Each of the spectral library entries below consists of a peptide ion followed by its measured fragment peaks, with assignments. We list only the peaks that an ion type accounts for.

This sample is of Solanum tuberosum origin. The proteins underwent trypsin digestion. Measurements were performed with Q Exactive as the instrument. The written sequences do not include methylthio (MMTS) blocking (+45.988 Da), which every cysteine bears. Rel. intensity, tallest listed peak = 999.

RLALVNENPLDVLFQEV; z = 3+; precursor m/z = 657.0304
101.072 245 imm. Q
118.087 365 y1
120.082 999 imm. F
226.083 80 NE-H2O internal
229.119 618 y2-H2O
233.166 64 LF-CO internal
244.094 118 NE internal
247.130 76 y2
258.109 154 QE internal
261.160 45 LF internal
276.135 238 FQ internal
326.172 609 PLD internal
328.189 59 LDV internal
357.174 136 y3-H2O
375.188 38 y3
398.738 44 b7(2+)
405.176 64 FQE internal
454.314 264 b4
455.755 50 b8(2+)
504.284 77 b9(2+)
525.388 81 a5
538.323 111 PLDVL internal
552.310 43 b10-NH3(2+)
553.383 364 b5
609.828 183 b11-NH3(2+)
618.340 179 b11(2+)
659.362 60 b12-NH3(2+)
667.425 216 b6
768.473 83 a7
796.467 269 b7
882.516 56 a8
893.485 87 b8-NH3
910.511 578 b8
1218.646 61 b11-NH3
1235.672 132 b11
1317.712 31 b12-NH3
1334.743 50 b12
Chance of being right: 0.99